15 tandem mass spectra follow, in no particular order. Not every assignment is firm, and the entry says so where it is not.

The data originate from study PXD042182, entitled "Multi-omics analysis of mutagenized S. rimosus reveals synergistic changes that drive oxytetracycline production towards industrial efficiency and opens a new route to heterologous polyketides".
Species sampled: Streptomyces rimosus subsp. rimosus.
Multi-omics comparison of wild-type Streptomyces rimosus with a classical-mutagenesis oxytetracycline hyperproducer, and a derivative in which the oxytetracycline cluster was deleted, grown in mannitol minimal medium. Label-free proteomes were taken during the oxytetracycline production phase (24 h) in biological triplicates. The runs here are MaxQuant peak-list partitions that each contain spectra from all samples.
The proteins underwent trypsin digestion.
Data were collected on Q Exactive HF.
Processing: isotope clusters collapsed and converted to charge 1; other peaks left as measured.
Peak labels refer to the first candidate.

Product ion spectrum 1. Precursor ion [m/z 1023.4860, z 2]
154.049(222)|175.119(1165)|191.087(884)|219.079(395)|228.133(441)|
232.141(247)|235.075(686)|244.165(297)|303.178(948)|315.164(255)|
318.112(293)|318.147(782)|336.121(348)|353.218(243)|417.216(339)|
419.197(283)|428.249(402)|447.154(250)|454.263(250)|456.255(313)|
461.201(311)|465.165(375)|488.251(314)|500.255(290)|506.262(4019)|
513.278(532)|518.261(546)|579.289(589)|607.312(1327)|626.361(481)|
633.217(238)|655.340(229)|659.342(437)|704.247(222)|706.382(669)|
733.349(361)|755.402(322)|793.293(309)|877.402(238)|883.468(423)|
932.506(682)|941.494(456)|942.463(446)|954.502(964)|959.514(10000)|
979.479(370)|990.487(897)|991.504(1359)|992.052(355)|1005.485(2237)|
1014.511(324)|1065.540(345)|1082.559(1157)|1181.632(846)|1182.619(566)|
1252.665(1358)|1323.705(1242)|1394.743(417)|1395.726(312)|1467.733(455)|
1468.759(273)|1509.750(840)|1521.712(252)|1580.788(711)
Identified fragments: {"456.255": "y_4", "513.278": "y_5", "626.361": "y_6", "755.402": "y_7", "883.468": "y_8", "954.502": "y_9", "1082.559": "y_10", "1181.632": "y_11", "1252.665": "y_12", "1323.705": "y_13", "1394.743": "y_14", "1509.750": "y_15", "1580.788": "y_16", "979.479": "y_19++", "235.075": "b_2", "336.121": "b_3", "465.165": "b_4", "793.293": "b_8", "1065.540": "y_10-NH3", "318.112": "b_3-H2O", "447.154": "b_4-H2O", "633.217": "b_6-H2O", "704.247": "b_7-H2O"}
Shortlist:
#1 SM[+15.9949]TEADAAAVQAQELGHATK picked at isotope +1: 99%
Intensity explained: 27% | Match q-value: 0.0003 | Protein match: catalase (katA1, A0ABY3YXX9) | Position in protein: 240-259 | Precursor neutral mass: 2044.957 Da (M+1 peak)

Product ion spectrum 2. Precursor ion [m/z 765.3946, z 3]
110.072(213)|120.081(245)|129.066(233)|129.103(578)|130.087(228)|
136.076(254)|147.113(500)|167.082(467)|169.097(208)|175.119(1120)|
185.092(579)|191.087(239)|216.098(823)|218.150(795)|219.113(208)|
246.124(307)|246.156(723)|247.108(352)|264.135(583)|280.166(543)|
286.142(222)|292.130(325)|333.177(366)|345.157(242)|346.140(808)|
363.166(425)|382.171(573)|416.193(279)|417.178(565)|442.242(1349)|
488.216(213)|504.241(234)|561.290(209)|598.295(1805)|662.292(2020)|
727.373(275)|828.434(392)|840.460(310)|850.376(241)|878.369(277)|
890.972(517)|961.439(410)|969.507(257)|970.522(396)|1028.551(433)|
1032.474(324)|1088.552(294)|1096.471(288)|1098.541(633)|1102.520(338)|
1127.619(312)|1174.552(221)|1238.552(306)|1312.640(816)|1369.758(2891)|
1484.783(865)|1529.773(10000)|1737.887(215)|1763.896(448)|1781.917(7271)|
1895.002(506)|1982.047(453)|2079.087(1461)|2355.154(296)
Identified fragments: {"175.119": "y_1", "1369.758": "y_13", "1484.783": "y_14", "1781.917": "y_17", "1895.002": "y_18", "1982.047": "y_19", "2079.087": "y_20", "216.098": "b_2", "1763.896": "y_17-H2O", "1088.552": "y_21-NH3++", "382.171": "b_4-H2O"}
Shortlist:
#1 TNPSIPAEN[+0.9840]SVGRPTPITNATR: 80%
Precursor neutral mass: 2293.162 Da

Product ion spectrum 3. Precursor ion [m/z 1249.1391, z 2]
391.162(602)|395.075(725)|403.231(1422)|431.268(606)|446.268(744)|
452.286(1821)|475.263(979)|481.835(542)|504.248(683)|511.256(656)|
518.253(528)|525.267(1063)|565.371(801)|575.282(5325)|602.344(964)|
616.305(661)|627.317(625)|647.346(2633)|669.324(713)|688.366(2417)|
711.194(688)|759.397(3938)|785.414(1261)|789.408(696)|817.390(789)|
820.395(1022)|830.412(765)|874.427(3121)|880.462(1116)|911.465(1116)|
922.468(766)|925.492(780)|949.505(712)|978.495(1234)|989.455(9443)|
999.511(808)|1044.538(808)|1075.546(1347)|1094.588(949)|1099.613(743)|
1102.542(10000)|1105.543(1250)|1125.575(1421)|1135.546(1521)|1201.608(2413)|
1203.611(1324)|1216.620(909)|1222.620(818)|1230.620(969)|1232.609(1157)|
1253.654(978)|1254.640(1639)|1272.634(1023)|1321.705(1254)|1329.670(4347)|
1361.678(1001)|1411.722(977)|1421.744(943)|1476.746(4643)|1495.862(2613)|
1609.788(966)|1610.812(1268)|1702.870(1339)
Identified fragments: {"475.263": "y_5", "647.346": "y_7", "978.495": "y_10", "1125.575": "y_11", "1253.654": "y_12", "627.317": "y_12++", "1609.788": "y_15", "431.268": "b_4"}
Shortlist:
#1 AVFIVDQNNEIQFTMVTAGSVGR picked at isotope +1: 70%
Precursor neutral mass: 2496.264 Da (M+1 peak)

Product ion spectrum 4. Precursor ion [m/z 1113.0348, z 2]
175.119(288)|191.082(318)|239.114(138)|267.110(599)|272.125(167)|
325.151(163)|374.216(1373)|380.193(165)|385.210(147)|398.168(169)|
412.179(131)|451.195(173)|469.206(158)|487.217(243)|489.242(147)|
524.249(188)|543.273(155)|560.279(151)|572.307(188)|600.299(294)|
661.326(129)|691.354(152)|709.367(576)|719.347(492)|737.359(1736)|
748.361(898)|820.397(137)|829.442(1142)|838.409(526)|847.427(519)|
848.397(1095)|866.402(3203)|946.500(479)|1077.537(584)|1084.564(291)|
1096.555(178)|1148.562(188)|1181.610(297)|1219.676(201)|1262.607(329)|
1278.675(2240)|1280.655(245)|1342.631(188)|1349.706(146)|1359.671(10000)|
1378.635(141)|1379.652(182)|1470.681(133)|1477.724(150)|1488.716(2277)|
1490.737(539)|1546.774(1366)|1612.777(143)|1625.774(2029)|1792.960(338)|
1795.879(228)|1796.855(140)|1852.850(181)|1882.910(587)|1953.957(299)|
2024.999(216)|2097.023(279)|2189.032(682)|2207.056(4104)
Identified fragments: {"175.119": "y_1", "374.216": "y_4", "489.242": "y_5", "560.279": "y_6", "661.326": "y_7", "748.361": "y_8", "847.427": "y_9", "946.500": "y_10", "1077.537": "y_11", "1148.562": "y_12", "1262.607": "y_13", "1359.671": "y_14", "1488.716": "y_15", "1625.774": "y_16", "1795.879": "y_18", "1882.910": "y_19", "1953.957": "y_20", "2024.999": "y_21", "272.125": "b_3", "487.217": "b_6", "600.299": "b_7", "737.359": "b_8", "866.402": "b_9", "1378.635": "b_14", "1477.724": "b_15", "1342.631": "y_14-NH3", "325.151": "b_4-H2O", "412.179": "b_5-H2O", "469.206": "b_6-H2O", "719.347": "b_8-H2O", "848.397": "b_9-H2O", "572.307": "a_7", "709.367": "a_8", "838.409": "a_9", "239.114": "int(HE-CO)", "267.110": "int(HE)", "380.193": "int(LHE)"}
Shortlist:
#1 EAAASGLHEPNAMVVSTADAAGR: 99%
Precursor mass error: +0.4 ppm | Intensity explained: 69% | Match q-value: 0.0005 | Protein match: Pyridoxine/pyridoxamine 5'-phosphate oxidase (pdxH1, A0ABY3Z0I4) | Position in protein: 51-73 | Precursor neutral mass: 2224.055 Da

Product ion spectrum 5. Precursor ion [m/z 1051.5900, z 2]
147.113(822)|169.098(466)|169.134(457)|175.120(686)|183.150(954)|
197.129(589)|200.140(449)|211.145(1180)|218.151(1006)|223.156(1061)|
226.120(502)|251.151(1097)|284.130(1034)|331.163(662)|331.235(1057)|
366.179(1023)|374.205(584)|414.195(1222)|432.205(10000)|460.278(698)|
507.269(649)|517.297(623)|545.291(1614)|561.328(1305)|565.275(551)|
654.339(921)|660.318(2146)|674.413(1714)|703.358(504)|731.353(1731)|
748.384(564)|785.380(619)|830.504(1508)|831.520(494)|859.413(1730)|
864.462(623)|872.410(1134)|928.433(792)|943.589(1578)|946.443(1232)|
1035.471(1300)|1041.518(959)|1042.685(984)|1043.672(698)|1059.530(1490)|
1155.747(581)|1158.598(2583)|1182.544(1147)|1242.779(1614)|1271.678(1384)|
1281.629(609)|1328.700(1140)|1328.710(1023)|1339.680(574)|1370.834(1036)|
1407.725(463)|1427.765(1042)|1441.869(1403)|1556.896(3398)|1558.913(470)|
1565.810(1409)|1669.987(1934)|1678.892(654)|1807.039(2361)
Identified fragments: {"147.113": "y_1", "218.151": "y_2", "331.235": "y_3", "460.278": "y_4", "561.328": "y_5", "674.413": "y_6", "830.504": "y_8", "943.589": "y_9", "1155.747": "y_11", "1242.779": "y_12", "1370.834": "y_13", "1441.869": "y_14", "1556.896": "y_15", "1669.987": "y_16", "1807.039": "y_17", "432.205": "b_3", "545.291": "b_4", "660.318": "b_5", "731.353": "b_6", "859.413": "b_7", "946.443": "b_8", "1059.530": "b_9", "1158.598": "b_10", "1271.678": "b_11", "1328.700": "b_12", "1427.765": "b_13", "200.140": "y_2-H2O", "414.195": "b_3-H2O", "928.433": "b_8-H2O", "1041.518": "b_9-H2O", "517.297": "a_4", "703.358": "a_6", "223.156": "int(HI-CO)", "251.151": "int(HI)", "366.179": "int(HID)"}
Shortlist:
#1 FFHIDAQSIVLGVLTELAK picked at isotope +1: 99%
Intensity explained: 72% | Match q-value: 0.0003 | Protein match: Pyruvate dehydrogenase E1 component (aceE1, A0ABY3Z6V9) | Position in protein: 859-877 | Precursor neutral mass: 2101.165 Da (M+1 peak)

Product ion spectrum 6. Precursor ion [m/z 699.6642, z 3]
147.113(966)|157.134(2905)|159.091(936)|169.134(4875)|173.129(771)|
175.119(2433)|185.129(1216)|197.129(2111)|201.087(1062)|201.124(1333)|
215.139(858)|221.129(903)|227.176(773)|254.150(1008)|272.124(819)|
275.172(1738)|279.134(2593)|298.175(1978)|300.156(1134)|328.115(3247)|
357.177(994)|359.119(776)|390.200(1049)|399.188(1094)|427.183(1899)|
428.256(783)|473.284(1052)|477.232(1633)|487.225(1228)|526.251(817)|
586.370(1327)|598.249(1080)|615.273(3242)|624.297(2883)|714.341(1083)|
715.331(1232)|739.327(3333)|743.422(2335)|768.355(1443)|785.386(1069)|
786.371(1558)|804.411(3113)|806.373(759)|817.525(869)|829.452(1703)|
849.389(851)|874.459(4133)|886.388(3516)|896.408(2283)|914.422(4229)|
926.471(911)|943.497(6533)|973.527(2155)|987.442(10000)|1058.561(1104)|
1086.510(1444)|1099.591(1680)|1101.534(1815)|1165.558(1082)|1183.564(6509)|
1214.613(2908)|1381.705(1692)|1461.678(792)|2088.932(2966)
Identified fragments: {"147.113": "y_1", "275.172": "y_3", "390.200": "y_4", "477.232": "y_5", "624.297": "y_6", "739.327": "y_7", "886.388": "y_8", "987.442": "y_9", "1086.510": "y_10", "1183.564": "y_11", "201.087": "b_2", "300.156": "b_3", "715.331": "b_7", "786.371": "b_8", "914.422": "b_9", "1165.558": "y_11-H2O", "526.251": "b_5-NH3", "768.355": "b_8-H2O", "896.408": "b_9-H2O", "298.175": "int(PVT)", "359.119": "int(N[+0.9840]GDA)"}
Shortlist:
#1 EAVKN[+0.9840]GDAQPVTFDFSDAGK: 90%
Precursor mass error: +0.4 ppm | Intensity explained: 39% | Protein match: DUF461 domain-containing protein (SRIMR7_16380, A0ABY3Z0F2) | Position in protein: 131-150 | Precursor neutral mass: 2095.971 Da

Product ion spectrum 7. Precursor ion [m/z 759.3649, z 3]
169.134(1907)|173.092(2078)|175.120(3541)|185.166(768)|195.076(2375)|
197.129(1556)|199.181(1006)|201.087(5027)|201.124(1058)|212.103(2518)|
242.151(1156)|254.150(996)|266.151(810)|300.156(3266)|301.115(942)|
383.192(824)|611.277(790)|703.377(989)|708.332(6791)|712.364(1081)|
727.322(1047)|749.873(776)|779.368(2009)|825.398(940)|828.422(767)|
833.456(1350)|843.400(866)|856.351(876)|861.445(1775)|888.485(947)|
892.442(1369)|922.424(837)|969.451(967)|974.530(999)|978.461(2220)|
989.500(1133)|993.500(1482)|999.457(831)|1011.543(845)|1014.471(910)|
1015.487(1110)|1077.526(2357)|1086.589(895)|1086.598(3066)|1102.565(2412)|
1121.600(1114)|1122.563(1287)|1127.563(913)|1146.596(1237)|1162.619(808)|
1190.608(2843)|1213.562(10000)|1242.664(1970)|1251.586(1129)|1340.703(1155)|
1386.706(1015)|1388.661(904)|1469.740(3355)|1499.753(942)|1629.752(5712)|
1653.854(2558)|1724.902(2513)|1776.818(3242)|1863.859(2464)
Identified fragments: {"175.120": "y_1", "611.277": "y_5", "708.332": "y_6", "779.368": "y_7", "993.500": "y_9", "1251.586": "y_11", "1629.752": "y_15", "1776.818": "y_16", "1863.859": "y_17", "201.087": "b_2", "300.156": "b_3", "173.092": "a_2"}
Shortlist:
#1 AEVLSFPSGHEETLAPASYDR: 99%
Precursor mass error: -1.2 ppm | Intensity explained: 32% | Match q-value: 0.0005 | Protein match: Decarbamoylnovobiocin carbamoyltransferase (novN, A0ABY3YVV6) | Position in protein: 556-576 | Precursor neutral mass: 2275.073 Da

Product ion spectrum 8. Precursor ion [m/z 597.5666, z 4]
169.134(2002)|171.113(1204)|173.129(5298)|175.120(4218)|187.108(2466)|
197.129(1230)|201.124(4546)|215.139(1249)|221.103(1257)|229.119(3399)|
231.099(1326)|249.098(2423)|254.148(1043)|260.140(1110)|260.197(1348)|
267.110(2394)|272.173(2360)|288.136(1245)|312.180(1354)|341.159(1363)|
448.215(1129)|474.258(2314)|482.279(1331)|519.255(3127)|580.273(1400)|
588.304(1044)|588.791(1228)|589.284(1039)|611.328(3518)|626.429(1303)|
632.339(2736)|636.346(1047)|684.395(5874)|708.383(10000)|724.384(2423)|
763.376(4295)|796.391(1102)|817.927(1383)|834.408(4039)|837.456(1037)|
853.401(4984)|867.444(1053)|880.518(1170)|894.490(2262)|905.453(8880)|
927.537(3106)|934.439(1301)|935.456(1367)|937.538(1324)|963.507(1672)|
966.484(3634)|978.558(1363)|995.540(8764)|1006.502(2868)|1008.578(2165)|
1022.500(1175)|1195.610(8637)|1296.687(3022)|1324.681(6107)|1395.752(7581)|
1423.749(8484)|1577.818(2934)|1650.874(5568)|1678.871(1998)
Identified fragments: {"175.120": "y_1", "312.180": "y_2", "611.328": "y_5", "708.383": "y_6", "963.507": "y_9", "1324.681": "b_11", "1423.749": "b_12", "1577.818": "b_14", "1678.871": "b_15", "796.391": "b_7-H2O", "1296.687": "a_11", "1395.752": "a_12", "1650.874": "a_15", "254.148": "int(VPG)"}
Shortlist:
#1 RDEQTLARPWAVPGTPGLEHR picked at isotope +1: 80%
Precursor neutral mass: 2386.237 Da (M+1 peak)

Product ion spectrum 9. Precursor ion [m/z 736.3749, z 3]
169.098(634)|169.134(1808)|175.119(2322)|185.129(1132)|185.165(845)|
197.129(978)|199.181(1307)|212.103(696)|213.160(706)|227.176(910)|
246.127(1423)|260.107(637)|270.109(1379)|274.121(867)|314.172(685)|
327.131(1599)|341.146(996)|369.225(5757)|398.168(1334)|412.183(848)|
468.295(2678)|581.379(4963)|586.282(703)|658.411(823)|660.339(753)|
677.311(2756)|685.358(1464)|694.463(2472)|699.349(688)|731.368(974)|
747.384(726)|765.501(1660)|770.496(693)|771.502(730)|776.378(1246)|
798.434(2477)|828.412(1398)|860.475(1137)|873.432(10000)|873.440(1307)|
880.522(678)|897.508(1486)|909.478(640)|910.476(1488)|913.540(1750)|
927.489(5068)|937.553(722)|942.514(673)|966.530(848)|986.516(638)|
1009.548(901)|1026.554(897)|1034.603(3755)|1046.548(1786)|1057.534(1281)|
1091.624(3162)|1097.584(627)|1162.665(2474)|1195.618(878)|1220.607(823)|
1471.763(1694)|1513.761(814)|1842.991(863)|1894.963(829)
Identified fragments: {"677.311": "y_7", "776.378": "y_8", "873.432": "y_9", "986.516": "y_10", "586.282": "b_5", "685.358": "b_6", "798.434": "b_7", "897.508": "b_8", "1057.534": "b_9", "1220.607": "b_10", "314.172": "int(VDV)"}
Shortlist:
#1 DKQVDVLVC[+57.0215]YLPVGSEDAAK picked at isotope +1: 90%
Intensity explained: 23% | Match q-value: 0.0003 | Protein match: Inositol-3-phosphate synthase (ino1, A0ABY3Z214) | Position in protein: 124-143 | Precursor neutral mass: 2206.103 Da (M+1 peak)

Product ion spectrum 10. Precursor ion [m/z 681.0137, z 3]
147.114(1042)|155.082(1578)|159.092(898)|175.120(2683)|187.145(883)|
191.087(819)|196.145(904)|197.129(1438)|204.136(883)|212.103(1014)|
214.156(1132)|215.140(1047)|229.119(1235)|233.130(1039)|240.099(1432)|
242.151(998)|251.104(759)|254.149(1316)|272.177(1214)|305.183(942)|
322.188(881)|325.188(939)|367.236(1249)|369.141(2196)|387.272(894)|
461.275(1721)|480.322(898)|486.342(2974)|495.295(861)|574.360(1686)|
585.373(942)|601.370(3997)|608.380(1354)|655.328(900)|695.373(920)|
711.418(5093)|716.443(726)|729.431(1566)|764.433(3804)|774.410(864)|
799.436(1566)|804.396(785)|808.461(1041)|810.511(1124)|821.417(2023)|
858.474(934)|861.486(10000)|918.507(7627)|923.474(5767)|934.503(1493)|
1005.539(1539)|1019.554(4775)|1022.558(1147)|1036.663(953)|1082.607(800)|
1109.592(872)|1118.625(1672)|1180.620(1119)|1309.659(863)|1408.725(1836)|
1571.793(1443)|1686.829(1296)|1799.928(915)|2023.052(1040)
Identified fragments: {"147.114": "y_1", "1109.592": "y_9", "1180.620": "y_10", "1309.659": "y_11", "655.328": "y_11++", "1408.725": "y_12", "1571.793": "y_13", "1686.829": "y_14", "1799.928": "y_15", "242.151": "b_2", "214.156": "a_2"}
Shortlist:
#1 QLLDYVEATFRPMTTQK: 60%
Precursor neutral mass: 2040.019 Da

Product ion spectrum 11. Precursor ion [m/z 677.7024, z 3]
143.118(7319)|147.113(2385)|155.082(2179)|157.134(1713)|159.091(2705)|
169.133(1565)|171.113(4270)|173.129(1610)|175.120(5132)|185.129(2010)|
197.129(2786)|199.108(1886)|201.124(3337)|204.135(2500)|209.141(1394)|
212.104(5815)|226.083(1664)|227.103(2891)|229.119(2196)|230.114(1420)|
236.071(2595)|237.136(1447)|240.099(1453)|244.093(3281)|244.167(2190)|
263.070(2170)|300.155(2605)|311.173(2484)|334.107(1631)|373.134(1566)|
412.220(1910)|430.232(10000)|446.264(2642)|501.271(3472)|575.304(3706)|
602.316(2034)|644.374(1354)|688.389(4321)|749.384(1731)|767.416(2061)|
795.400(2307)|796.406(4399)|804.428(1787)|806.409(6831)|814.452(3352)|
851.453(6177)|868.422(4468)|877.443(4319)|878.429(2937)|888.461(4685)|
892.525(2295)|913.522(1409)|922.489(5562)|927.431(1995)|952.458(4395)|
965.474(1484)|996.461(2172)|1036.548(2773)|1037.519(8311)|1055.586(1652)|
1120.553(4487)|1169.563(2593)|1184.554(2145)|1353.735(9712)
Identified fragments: {"147.113": "y_1", "204.135": "y_2", "430.232": "y_4", "501.271": "y_5", "602.316": "y_6", "749.384": "y_7", "806.409": "y_8", "877.443": "y_9", "212.104": "b_2", "311.173": "b_3", "412.220": "b_4", "892.525": "b_9", "1055.586": "b_10"}
Shortlist:
#1 [+26.0157]-ANVTKPVVGYVAGFTAPEGK: 85%
Precursor mass error: +0.8 ppm | Intensity explained: 23% | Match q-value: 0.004 | Protein match: Succinate--CoA ligase [ADP-forming] subunit alpha (sucD, A0ABY3Z0H9) | Position in protein: 228-247 | Precursor neutral mass: 2030.085 Da

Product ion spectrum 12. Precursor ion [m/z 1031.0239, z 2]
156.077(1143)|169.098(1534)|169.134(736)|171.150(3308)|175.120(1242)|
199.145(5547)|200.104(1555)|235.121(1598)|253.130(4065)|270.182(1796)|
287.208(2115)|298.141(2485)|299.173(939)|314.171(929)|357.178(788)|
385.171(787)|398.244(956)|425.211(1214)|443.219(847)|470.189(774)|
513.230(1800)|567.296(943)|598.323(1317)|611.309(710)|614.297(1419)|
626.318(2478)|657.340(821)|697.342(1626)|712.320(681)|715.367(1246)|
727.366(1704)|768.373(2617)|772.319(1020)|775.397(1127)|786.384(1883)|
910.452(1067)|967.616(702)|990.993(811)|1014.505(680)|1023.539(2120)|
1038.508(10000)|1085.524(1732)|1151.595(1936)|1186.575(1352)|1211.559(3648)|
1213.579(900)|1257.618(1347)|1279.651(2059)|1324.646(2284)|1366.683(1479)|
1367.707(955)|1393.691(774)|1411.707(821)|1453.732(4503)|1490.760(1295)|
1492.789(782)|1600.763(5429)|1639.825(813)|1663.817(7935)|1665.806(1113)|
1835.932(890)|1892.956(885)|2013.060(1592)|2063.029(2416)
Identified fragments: {"156.077": "y_1", "253.130": "y_2", "425.211": "y_4", "567.296": "y_6", "1038.508": "y_10", "1151.595": "y_11", "1279.651": "y_13", "1366.683": "y_14", "1663.817": "y_17", "199.145": "b_2", "270.182": "b_3", "398.244": "b_4", "235.121": "y_2-H2O", "171.150": "a_2", "298.141": "int(PAE)", "299.173": "int(VAQ)", "385.171": "int(PAES)", "513.230": "int(PAESGA)", "614.297": "int(PTLC[+57.0215]AA)"}
Shortlist:
#1 VVAQPAESGALPTLC[+57.0215]AATAPH: 99%
Precursor mass error: -1.4 ppm | Intensity explained: 44% | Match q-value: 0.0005 | Protein match: 3-oxoacyl-[acyl-carrier-protein] reductase FabG (fabG9, A0ABY3Z752) | Position in protein: 238-258 | Precursor neutral mass: 2060.033 Da

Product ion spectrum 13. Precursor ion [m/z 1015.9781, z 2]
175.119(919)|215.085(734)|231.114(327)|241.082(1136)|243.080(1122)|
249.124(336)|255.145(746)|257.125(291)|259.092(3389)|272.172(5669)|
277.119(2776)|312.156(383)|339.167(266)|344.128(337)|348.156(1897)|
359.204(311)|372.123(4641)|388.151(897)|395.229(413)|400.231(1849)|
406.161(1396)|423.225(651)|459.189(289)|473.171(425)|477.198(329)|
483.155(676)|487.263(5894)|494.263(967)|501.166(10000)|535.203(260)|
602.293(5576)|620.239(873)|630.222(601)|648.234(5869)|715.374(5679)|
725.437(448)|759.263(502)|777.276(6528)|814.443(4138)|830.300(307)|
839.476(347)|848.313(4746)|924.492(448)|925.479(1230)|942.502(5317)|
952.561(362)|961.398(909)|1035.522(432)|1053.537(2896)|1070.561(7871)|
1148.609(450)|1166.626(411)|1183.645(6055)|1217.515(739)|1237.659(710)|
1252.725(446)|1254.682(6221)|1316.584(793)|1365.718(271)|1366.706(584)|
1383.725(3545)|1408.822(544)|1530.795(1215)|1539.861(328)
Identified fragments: {"175.119": "y_1", "272.172": "y_2", "400.231": "y_3", "487.263": "y_4", "602.293": "y_5", "715.374": "y_6", "814.443": "y_7", "942.502": "y_8", "1070.561": "y_9", "1183.645": "y_10", "1254.682": "y_11", "1383.725": "y_12", "1530.795": "y_13", "243.080": "b_2", "372.123": "b_3", "501.166": "b_4", "648.234": "b_5", "777.276": "b_6", "848.313": "b_7", "961.398": "b_8", "1217.515": "b_10", "1316.584": "b_11", "255.145": "y_2-NH3", "924.492": "y_8-H2O", "925.479": "y_8-NH3", "1053.537": "y_9-NH3", "1166.626": "y_10-NH3", "1237.659": "y_11-NH3", "1365.718": "y_12-H2O", "1366.706": "y_12-NH3", "483.155": "b_4-H2O", "630.222": "b_5-H2O", "759.263": "b_6-H2O", "830.300": "b_7-H2O", "215.085": "a_2", "344.128": "a_3", "473.171": "a_4", "620.239": "a_5", "241.082": "int(EE-H2O)", "249.124": "int(EF-CO)", "257.125": "int(QQ)", "259.092": "int(EE)", "277.119": "int(EF)", "348.156": "int(FEA)", "388.151": "int(EEF-H2O)", "406.161": "int(EEF)", "477.198": "int(EFEA)", "535.203": "int(EEFE)"}
Shortlist:
#1 C[+39.9949]VEEFEALQQVLDSQPR: 75%
Precursor neutral mass: 2029.942 Da

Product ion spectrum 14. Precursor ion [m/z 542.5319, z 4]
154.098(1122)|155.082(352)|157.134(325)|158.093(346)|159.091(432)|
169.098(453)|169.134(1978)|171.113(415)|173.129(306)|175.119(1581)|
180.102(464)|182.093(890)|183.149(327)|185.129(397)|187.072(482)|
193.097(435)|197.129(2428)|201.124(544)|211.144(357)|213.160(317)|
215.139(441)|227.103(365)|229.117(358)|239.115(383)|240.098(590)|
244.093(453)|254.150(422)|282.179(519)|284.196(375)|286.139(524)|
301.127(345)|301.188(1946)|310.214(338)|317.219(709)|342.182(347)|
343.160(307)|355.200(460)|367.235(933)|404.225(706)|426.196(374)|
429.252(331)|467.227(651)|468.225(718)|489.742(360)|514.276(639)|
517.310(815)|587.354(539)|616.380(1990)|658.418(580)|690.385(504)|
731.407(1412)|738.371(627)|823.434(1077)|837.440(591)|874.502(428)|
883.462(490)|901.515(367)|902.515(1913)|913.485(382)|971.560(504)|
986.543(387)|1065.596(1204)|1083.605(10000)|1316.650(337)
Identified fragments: {"301.188": "y_3", "837.440": "y_8", "1316.650": "y_12", "197.129": "b_2", "310.214": "b_3", "367.235": "b_4", "169.134": "a_2", "159.091": "imm(W)"}
Shortlist:
#1 [+26.0157]-LGLGAGENLNEHVVGHGWPGK: 35%
Precursor neutral mass: 2166.098 Da

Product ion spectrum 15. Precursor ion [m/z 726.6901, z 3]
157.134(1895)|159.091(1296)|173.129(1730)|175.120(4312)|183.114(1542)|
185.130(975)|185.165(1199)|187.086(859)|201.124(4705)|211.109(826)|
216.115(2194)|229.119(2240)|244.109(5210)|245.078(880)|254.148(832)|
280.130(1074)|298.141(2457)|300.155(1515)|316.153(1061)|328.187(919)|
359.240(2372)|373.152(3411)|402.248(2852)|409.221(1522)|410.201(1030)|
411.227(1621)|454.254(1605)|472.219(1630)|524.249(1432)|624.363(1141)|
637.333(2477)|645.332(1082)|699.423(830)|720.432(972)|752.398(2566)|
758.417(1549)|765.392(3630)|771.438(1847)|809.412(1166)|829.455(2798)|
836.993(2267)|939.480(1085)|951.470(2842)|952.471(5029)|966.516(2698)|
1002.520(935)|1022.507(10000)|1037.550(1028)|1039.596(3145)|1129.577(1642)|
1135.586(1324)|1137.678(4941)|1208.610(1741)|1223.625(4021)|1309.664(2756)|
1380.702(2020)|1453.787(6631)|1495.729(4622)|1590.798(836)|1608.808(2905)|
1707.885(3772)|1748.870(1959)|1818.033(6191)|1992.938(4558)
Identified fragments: {"175.120": "y_1", "809.412": "y_14++", "1748.870": "y_15", "1992.938": "y_17", "185.130": "b_2", "300.155": "b_3", "157.134": "a_2"}
Shortlist:
#1 AIDEMDIADRLDEPTFVAR picked at isotope +1: 30%
#2 AIGMGSDHLLDHLLSGDRDR: 10%
Different peptides fit this precursor.
Precursor neutral mass: 2177.048 Da (M+1 peak)